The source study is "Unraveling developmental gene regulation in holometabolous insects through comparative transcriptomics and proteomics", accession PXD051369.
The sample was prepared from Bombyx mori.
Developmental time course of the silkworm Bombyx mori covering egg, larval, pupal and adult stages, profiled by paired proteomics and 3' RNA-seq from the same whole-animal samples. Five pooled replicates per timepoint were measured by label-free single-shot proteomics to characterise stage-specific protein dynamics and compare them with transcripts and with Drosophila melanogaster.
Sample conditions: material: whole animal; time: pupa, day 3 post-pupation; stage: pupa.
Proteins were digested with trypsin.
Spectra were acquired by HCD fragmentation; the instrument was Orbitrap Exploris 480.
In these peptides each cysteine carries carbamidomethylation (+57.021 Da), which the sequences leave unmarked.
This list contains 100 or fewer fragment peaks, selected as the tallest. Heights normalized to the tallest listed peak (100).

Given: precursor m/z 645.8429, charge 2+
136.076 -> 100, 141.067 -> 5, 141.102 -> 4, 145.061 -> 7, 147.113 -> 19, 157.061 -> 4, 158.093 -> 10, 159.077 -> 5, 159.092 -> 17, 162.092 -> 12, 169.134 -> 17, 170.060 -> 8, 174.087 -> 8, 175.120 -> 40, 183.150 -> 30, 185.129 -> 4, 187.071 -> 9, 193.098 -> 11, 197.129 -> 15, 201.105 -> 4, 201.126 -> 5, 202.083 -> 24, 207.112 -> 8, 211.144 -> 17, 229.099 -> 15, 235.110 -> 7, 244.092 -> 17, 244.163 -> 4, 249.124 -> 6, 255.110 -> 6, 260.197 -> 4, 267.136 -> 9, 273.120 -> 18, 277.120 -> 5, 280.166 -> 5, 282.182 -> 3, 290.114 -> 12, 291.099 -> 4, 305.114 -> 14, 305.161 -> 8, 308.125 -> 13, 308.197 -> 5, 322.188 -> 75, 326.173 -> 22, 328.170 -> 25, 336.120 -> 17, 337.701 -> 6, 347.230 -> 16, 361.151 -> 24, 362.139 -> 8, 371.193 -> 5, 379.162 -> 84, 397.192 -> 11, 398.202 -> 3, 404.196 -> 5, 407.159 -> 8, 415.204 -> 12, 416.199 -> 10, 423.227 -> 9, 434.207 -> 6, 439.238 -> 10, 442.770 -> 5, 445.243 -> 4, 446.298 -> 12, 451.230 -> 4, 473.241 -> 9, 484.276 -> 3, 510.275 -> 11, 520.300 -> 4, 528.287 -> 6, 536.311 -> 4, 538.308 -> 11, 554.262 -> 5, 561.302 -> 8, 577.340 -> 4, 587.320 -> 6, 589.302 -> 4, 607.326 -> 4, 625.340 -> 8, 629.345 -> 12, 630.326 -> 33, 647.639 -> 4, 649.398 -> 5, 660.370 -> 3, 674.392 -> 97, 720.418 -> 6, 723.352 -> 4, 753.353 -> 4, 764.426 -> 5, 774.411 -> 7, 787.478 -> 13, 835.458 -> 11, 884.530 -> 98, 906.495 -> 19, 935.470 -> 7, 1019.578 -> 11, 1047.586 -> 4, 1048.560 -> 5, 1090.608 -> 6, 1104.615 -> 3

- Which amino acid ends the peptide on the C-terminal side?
  Lysine [K].

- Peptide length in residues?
  It has 12 residues.

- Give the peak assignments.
  147.113 y(1) +K
260.197 y(2) +I
347.230 y(3) +S
446.298 y(4) +V
577.340 y(5) +M
674.392 y(6) +P
337.701 y(6)++
787.478 y(7) +L
884.530 y(8) +P
442.770 y(8)++
1047.586 y(9) +Y
1104.615 y(10) +G
187.071 b(2) +AD
244.092 b(3) +G
407.159 b(4) +Y
159.077 a(2)
379.162 a(4)
308.197 internal PLP
328.170 internal PMV
336.120 internal DGY
415.204 internal PMVS
439.238 internal PLPM
528.287 internal PMVSI
538.308 internal PLPMV
625.340 internal PLPMVS
136.076 imm Y

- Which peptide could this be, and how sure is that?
  - ADGYPLPMVSIK [very high, 99%]
Likely also present: NSALAADLLFEK, 2+, precursor 646.35. Ions: b(2) 202.083, b(3) 273.120, y(3) 423.227, y(4) 536.311, y(5) 649.398, y(6) 764.426, y(7) 835.458, y(8) 906.495, y(9) 1019.578